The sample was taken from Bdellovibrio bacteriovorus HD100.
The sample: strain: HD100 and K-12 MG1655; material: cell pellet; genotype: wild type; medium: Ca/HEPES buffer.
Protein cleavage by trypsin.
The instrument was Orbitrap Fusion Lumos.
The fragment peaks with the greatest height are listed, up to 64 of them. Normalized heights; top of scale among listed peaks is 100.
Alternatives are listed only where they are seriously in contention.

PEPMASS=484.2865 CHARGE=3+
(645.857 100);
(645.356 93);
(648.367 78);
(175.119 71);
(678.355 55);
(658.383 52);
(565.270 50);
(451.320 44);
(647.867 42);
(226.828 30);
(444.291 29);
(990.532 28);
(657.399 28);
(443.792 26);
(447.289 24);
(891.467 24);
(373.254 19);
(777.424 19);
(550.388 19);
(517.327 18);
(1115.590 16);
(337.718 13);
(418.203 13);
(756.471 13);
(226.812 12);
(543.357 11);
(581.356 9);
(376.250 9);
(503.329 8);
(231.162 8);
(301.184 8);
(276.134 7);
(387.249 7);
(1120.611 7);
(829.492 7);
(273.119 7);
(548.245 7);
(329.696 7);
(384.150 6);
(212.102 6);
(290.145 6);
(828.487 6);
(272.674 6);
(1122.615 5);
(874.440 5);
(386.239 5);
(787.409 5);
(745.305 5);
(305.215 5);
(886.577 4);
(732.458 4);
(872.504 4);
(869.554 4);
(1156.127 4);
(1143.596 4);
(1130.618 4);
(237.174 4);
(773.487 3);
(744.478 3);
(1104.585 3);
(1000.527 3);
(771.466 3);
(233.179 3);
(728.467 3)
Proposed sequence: [+304.2071]-RVNVLFQDR (0.99)
PTMs: a TMTpro tag on the N-terminus
Calculated monoisotopic mass: 1449.8377 Da
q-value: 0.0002
Protein match: Uncharacterized protein (Bd1687, Q6MME7)
Position in protein: 144-152
Organism: Bdellovibrio bacteriovorus
Residues whose order the peaks leave open: none
Assigned peaks:
* 175.119 = y(1)
* 678.355 = y(5)
* 565.270 = y(4)
* 444.291 = b(5)^2 isotope
* 990.532 = y(8)
* 657.399 = b(3)-NH3
* 443.792 = b(5)^2
* 891.467 = y(7)
* 777.424 = y(6)
* 517.327 = b(6)^2
* 337.718 = b(3)^2
* 418.203 = y(3)
* 756.471 = b(4)-NH3
* 543.357 = b(2)-NH3
* 581.356 = b(7)^2
* 231.162 = b(1)^2
* 387.249 = b(4)^2
* 273.119 = y(2)-NH3
* 548.245 = y(4)-NH3
* 290.145 = y(2)
* 874.440 = y(7)-NH3
* 305.215 = whole tag
* 886.577 = b(5)
* 869.554 = b(5)-NH3
* 773.487 = b(4)